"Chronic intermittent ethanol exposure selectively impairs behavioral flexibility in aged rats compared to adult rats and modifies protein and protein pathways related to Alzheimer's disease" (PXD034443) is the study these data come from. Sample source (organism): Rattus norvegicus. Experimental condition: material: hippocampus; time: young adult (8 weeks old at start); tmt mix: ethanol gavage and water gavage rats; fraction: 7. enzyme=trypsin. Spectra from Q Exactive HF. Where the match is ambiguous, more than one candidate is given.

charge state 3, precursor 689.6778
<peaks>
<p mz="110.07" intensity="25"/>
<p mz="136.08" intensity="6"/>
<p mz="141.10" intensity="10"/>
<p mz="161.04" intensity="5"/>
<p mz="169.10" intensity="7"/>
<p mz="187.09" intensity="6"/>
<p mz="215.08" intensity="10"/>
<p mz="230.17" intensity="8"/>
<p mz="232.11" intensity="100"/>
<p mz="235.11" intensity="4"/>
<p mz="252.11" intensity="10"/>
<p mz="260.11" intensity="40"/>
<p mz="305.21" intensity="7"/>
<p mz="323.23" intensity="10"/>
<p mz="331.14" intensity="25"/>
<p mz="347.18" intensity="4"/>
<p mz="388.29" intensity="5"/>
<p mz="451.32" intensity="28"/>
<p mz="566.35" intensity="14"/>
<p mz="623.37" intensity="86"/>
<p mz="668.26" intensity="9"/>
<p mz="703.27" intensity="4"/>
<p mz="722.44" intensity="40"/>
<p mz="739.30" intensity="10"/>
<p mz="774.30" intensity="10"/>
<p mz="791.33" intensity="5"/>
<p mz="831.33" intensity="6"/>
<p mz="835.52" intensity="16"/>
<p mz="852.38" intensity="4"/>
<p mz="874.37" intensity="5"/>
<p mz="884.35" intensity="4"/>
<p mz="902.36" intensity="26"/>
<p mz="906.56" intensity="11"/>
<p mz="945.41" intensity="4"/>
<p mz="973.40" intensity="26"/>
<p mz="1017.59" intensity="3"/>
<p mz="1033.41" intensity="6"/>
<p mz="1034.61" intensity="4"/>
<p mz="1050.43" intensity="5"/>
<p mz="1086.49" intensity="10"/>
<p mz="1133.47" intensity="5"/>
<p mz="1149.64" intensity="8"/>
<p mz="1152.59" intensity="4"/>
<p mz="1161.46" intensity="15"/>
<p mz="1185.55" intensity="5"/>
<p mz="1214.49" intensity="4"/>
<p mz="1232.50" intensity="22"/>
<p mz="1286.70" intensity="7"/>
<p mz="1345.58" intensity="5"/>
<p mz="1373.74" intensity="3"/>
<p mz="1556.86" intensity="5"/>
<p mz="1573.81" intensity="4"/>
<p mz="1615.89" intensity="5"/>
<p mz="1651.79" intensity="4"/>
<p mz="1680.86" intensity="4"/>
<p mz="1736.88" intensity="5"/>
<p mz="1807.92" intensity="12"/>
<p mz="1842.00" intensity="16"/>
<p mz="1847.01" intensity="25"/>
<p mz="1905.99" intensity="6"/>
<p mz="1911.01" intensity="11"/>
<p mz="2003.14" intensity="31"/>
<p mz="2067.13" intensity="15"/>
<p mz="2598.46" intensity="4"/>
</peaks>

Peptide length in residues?
16 amino acid residues.

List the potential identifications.
C(cam)VAYAESHDQALVGDK(tmtpro)
Certainty: 99%
Runners-up: none found

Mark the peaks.
y1: 451.32
y2: 566.35
y3: 623.37
y4: 722.44
y5: 835.52
y6: 906.56
y7: 1034.61
y8: 1149.64
y9: 1286.70
y10: 1373.74
y12: 1573.81
y13: 1736.88
y14: 1807.92
b2: 260.11
b3: 331.14
b9: 1033.41
b10: 1161.46
b11: 1232.50
b12: 1345.58
y7-NH3: 1017.59
b11-H2O: 1214.49
a2: 232.11
a10: 1133.47
AY internal: 235.11
imm(H): 110.07
imm(Y): 136.08
cleaved tag: 305.21

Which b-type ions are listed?
b2, b3, b9, b10, b11 and b12.

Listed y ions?
y1, y2, y3, y4, y5, y6, y7, y8, y9, y10, y12, y13 and y14.

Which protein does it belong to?
1,4-alpha-glucan branching enzyme (Gbe1, A0A0G2JTB2), residues 473 to 488.

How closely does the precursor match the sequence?
A theoretical m/z of 689.6761 puts the error at +2.5 ppm.